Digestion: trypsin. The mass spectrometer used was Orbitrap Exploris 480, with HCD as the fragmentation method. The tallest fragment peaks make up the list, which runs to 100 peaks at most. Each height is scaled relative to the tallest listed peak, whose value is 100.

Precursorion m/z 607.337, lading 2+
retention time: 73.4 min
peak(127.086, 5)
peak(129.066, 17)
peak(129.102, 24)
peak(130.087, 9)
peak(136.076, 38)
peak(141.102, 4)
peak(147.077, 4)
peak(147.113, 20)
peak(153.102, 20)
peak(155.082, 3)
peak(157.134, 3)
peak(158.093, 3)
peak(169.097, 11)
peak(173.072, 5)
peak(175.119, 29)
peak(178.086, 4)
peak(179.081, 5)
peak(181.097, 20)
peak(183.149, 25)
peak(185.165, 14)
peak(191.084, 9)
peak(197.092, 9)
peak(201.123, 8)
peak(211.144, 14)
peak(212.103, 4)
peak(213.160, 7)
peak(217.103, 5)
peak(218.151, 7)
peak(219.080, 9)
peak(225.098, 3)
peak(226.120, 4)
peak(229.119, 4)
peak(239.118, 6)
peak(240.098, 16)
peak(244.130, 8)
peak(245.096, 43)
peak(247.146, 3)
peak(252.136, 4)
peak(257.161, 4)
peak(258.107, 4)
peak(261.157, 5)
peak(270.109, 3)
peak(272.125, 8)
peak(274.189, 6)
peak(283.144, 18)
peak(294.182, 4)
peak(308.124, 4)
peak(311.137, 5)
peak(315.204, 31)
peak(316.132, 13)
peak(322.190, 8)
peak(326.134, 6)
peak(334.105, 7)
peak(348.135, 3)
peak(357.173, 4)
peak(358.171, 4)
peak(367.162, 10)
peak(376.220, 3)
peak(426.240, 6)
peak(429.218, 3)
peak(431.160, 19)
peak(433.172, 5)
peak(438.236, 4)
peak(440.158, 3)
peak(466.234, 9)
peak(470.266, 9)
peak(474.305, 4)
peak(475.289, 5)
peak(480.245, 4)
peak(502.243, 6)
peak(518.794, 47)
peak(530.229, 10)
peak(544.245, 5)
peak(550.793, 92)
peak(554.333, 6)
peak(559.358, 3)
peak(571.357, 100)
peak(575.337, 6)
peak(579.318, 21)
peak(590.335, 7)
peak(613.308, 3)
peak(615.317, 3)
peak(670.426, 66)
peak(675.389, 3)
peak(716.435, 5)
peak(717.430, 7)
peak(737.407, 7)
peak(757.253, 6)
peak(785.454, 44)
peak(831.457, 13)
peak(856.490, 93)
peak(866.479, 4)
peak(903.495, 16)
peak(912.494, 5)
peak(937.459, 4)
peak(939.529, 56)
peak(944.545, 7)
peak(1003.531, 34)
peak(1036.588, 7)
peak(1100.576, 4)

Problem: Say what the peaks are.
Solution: 175.119 y1+ +R | 274.189 y2+ +V | 474.305 y4+ +TV | 571.357 y5+ +P | 670.426 y6+ +V | 785.454 y7+ +D | 856.490 y8+ +A | 1003.531 y9+ +M[Oxidation] | 1100.576 y10+ +P | 550.793 y10++ | 211.144 b2+ +LP | 429.218 b4+ +M[Oxidation]A | 544.245 b5+ +D | 158.093 y1-NH3+ | 257.161 y2-NH3+ | 554.333 y5-NH3+ | 939.529 y9-CH4SO+ | 518.794 y10-CH4SO++ | 294.182 b3-CH4SO+ | 480.245 b5-CH4SO+ | 579.318 b6-CH4SO+ | 183.149 a2+ | 575.337 prec-CH4SO++ | 316.132 int(PM[Oxidation]A) | 334.105 int(M[Oxidation]AD) | 431.160 int(PM[Oxidation]AD) | 530.229 int(PM[Oxidation]ADV)

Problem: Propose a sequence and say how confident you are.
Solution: LPM[Oxidation]ADVPTVVR - 99%

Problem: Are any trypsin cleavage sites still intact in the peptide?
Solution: No.

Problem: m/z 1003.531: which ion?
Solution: Assignment for m/z 1003.531: y9+, i.e. the last 9 residues (MADVPTVVR), charge 1+.

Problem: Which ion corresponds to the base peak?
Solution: The m/z 571.357 peak is y5+, meaning the last 5 residues (PTVVR), charge 1+.

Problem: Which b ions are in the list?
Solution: b2, b4 and b5.